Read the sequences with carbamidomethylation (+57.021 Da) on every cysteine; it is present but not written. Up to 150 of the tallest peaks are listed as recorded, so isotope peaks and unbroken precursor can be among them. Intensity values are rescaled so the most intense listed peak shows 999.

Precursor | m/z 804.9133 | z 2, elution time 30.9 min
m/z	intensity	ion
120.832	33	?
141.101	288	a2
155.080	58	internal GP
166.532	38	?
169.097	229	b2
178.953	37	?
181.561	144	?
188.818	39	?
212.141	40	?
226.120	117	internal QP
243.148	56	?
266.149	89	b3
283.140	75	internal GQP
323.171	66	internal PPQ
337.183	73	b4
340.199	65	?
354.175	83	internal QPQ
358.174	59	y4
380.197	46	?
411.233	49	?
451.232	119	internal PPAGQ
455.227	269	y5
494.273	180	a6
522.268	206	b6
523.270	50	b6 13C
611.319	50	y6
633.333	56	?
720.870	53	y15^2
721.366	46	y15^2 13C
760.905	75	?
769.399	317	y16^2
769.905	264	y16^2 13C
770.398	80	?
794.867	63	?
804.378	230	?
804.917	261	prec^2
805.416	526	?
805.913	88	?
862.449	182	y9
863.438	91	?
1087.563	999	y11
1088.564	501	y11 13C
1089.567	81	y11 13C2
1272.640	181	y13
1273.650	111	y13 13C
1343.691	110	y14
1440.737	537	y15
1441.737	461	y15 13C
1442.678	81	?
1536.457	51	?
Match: APPAGQPQGPPRPPQGG 0.99
Precursor error: -3.0 ppm | Share of listed intensity explained: 76% | Cleavages seen: 9 of 16 | Measured neutral mass: 1607.812 Da | Residues the ladder does not order: G5-Q6, P7-Q8, G9-P11, P14-G17

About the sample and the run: The sample was prepared from Homo sapiens. Conditions of this sample: material: tear fluid; extract: endogenous peptides (10 kDa filtrate). Was there a digestion step? No, the peptides were measured without protease treatment. For these measurements the instrument was Orbitrap Eclipse and fragmentation was done by HCD.